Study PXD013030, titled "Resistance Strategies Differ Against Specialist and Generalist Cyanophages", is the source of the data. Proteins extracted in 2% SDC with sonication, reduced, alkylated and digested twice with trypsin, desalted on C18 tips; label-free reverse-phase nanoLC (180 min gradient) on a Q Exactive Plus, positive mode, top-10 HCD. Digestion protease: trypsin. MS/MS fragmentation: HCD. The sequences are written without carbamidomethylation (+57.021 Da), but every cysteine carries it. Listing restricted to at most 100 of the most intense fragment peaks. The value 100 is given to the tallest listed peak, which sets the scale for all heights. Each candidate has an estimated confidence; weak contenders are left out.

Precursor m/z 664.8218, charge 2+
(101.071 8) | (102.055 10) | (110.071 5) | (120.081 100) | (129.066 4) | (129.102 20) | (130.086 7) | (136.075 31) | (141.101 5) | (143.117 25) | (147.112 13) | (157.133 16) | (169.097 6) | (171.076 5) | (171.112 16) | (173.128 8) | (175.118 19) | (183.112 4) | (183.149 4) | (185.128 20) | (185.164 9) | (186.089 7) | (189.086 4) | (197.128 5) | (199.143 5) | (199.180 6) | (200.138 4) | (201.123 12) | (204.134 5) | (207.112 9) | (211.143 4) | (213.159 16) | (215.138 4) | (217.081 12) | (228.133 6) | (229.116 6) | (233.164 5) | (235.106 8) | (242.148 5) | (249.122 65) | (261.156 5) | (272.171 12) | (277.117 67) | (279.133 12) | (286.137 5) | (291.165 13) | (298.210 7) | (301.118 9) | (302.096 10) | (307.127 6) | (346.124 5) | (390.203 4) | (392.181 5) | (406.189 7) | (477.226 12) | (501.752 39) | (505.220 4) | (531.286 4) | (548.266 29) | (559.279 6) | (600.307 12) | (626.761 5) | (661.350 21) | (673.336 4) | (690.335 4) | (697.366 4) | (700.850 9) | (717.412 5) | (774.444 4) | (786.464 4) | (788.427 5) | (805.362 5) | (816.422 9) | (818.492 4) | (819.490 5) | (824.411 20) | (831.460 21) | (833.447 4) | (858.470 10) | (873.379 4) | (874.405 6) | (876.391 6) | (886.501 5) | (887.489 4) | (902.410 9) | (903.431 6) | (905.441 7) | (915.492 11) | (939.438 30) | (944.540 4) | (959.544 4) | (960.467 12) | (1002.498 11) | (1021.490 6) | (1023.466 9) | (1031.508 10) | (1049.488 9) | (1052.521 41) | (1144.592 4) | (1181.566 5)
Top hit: FELDYIAADGSK, very high
Modified residues: none | Chemical formula: C60H89N13O21 | Theoretical neutral mass: 1327.6296 Da | Precursor error: -0.4 ppm | Matched intensity: 49% | Bonds covered: 10 of 11 | Stretches of unproven order: G10-S11
Peak annotations:
120.081,imm. F
277.117,b2
249.122,a2
1052.521,y10
136.075,imm. Y
939.438,y9
548.266,y6
661.350,y7
129.102,y1-H2O
824.411,y8
185.128,int. IA
157.133,int. IA-CO
291.165,y3
147.112,y1
477.226,y5
201.123,int. LD-CO
102.055,imm. E
905.441,b8-H2O
130.086,y1-NH3
406.189,y4
229.116,int. LD
392.181,int. LDY
1181.566,y11
390.203,b3